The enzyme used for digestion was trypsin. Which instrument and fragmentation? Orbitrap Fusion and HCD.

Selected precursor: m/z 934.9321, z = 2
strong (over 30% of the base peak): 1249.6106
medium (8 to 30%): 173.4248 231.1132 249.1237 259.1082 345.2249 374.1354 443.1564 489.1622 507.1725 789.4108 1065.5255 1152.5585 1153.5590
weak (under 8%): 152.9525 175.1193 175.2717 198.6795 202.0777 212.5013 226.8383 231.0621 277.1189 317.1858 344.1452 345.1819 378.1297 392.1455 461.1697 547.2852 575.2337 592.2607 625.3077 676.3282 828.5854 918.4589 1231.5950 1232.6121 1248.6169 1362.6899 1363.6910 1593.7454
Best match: EFDDLPSFELQ[+0.9840]SDAVR
Estimated probability: 0.99
Other candidates: none
Formula: C82H121N19O31
Error: +1.1 ppm
Share of listed intensity explained: 73%
Backbone bonds with an ion: 12 of 15
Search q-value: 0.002
Protein: Calcium-transporting ATPase (atp2a1l, A0A1S3NFL1)
Residues: 654-669
Species: Salmo salar
Observed mass: 1867.850 Da
Stretches of unproven order: E1-F2, S12-D13, A14-V15
Matched peaks:
m/z 175.1193: y1+
m/z 345.2249: y3+
m/z 547.2852: y5+
m/z 676.3282: y6+
m/z 789.4108: y7+
m/z 918.4589: y8+
m/z 1065.5255: y9+
m/z 1152.5585: y10+
m/z 1249.6106: y11+
m/z 625.3077: y11++
m/z 1362.6899: y12+
m/z 277.1189: b2+
m/z 392.1455: b3+
m/z 507.1725: b4+
m/z 1231.5950: y11-H2O+
m/z 259.1082: b2-H2O+
m/z 374.1354: b3-H2O+
m/z 489.1622: b4-H2O+
m/z 249.1237: a2+
m/z 231.0621: int(DD)
m/z 344.1452: int(DDL)
m/z 378.1297: int(FDD)
m/z 1153.5590: y10+ 13C
m/z 1363.6910: y12+ 13C